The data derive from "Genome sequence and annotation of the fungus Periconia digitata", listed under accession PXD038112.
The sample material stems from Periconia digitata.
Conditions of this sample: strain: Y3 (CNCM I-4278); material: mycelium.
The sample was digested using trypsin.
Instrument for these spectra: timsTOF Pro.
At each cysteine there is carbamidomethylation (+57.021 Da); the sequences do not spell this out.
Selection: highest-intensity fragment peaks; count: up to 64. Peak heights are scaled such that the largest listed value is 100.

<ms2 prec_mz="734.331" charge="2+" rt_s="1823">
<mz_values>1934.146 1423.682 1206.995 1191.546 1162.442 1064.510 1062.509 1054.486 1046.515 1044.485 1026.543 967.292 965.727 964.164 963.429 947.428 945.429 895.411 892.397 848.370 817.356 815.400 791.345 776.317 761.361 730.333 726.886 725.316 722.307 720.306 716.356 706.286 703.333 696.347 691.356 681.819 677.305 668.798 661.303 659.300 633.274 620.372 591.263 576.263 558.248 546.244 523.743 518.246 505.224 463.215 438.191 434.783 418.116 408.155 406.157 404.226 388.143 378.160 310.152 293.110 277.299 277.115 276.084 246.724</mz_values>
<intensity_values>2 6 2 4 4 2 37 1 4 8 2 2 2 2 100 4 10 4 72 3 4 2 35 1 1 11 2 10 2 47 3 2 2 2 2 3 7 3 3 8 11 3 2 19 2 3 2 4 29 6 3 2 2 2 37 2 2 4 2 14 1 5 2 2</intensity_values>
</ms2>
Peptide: [+42.0106]-AYEVATASDDDLR (confidence 0.99)
Bond coverage: 8 of 12
Protein match: N-acetyltransferase domain-containing protein (PDIGIT_LOCUS4919, A0A9W4UBH5)
Residues: 2-14
Organism: Periconia digitata
Measured neutral mass: 1466.647 Da
Annotation: b2 = 277.115, int YE = 293.110, a3 = 378.160, b3-H2O = 388.143, b3 = 406.157, y8-NH3 2+ = 438.191, int YEVA = 463.215, b4 = 505.224, y4 = 518.246, b5-H2O = 558.248, b5 = 576.263, y5 = 633.274, b6-H2O = 659.300, y12-H2O 2+ = 668.798, b6 = 677.305, y6 = 720.306, precursor-H2O 2+ = 725.316, b7-H2O = 730.333, y7 = 791.345, b8-H2O = 817.356, y8 = 892.397, y9-H2O = 945.429, y9 = 963.429, y10-H2O = 1044.485, y10 = 1062.509, b11-H2O = 1162.442, y11 = 1191.546